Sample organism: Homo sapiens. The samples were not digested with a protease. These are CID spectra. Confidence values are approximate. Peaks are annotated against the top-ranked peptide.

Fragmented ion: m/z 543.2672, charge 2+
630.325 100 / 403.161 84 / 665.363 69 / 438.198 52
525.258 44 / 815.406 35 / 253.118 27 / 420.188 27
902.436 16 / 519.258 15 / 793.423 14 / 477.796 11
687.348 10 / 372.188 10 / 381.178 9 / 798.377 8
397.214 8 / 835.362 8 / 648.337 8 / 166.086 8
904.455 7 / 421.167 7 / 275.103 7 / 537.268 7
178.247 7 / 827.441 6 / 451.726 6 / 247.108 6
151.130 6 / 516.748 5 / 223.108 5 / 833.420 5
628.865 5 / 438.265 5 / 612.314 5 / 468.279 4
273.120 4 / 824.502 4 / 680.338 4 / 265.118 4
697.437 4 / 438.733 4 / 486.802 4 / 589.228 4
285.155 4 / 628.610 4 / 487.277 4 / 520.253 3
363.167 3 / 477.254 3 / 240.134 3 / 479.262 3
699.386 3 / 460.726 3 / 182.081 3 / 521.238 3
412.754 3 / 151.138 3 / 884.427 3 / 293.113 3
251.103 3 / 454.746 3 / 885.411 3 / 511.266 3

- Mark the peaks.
  166.086 (y1 +F), 253.118 (y2 +S), 381.178 (y3 +Q), 438.198 (y4 +G), 537.268 (y5 +V), 665.363 (y6 +K), 793.423 (y7 +Q), 397.214 (y7^2), 293.113 (b2 +EY), 648.337 (b5 +QKV), 833.420 (b7 +GQ), 460.726 (b8^2 +S), 363.167 (y3-18), 420.188 (y4-18), 519.258 (y5-18), 275.103 (b2-18), 403.161 (b3-18), 630.325 (b5-18), 687.348 (b6-18), 815.406 (b7-18), 902.436 (b8-18), 451.726 (b8-18^2), 265.118 (a2), 273.120 (internal-GQS), 285.155 (internal-VGQ), 372.188 (internal-VGQS)

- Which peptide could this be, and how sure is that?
  1. EYQKVGQSF, probability 0.99